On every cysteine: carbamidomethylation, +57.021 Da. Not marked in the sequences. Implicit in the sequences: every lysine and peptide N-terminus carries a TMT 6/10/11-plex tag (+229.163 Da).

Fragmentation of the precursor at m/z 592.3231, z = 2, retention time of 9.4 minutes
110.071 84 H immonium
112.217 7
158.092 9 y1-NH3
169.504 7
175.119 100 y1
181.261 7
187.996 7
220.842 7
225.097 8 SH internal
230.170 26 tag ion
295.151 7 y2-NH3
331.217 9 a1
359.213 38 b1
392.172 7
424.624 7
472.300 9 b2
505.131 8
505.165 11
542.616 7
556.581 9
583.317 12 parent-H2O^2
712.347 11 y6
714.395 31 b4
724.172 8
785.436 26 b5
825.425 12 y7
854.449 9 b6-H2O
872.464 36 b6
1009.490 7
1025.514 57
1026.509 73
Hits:
1. EIQNASHR: 0.99
Calculated monoisotopic mass: 1182.6308 Da | Error: +0.7 ppm | Intensity explained: 65% | Cleavages seen: 6 of 7 | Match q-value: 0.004 | Observed mass: 1182.632 Da | Residues the ladder does not order: Q3-N4

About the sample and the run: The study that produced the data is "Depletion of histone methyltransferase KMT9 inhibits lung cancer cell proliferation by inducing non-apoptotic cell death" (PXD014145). The biological source of the sample is Homo sapiens. The sample: strain: A549; material: cells; time: 3 days after transfection; medium: DMEM with 10% fetal calf serum; mixed conditions: siControl and siKMT9alpha knock-down, 4 replicates each. Proteolytic enzyme: trypsin. Acquisition: HCD on Q Exactive.